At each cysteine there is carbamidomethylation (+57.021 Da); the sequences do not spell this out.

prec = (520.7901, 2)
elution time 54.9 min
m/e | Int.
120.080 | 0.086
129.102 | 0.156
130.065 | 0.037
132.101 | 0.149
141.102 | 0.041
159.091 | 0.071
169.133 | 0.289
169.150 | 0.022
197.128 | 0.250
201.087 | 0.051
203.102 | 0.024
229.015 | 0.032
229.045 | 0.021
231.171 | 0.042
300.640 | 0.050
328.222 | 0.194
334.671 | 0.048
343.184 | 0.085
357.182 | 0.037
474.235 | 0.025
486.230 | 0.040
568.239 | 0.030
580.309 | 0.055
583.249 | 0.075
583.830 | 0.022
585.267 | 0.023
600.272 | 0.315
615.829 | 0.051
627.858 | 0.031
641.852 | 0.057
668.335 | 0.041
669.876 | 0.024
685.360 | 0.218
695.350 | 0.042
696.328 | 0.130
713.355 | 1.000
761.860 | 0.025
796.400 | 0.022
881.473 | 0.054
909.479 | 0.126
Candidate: KGGQDNIPVL (very strong)
PTMs: none | Molecular formula: C45H77N13O15 | Matched intensity: 72% | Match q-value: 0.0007 | Protein match: Sodium/potassium-transporting ATPase subunit alpha-3 (ATP1A3, P13637) | Location: 424-433 | Protein's organism: Homo sapiens | Precursor neutral mass: 1039.566 Da | Stretches of unproven order: K1-D5
Ion assignments: 713.355 [b7], 600.272 [b6], 169.133 [internal PV-CO], 197.128 [internal PV], 685.360 [a7], 328.222 [y3], 132.101 [y1], 696.328 [b7-NH3], 909.479 [b9], 583.249 [b6-NH3], 300.640 [b6²⁺], 231.171 [y2], 695.350 [b7-H2O], 486.230 [b5], 357.182 [b7²⁺]

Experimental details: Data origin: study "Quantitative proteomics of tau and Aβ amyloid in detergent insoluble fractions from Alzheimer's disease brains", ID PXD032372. The sample was obtained from Homo sapiens. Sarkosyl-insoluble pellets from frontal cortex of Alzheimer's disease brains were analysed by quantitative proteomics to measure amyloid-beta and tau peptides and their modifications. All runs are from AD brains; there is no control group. Sample conditions: material: frontal cortex; clinical group: Alzheimer's disease. Proteolytic enzyme: Lys-N. Instrument: Orbitrap Eclipse, HCD.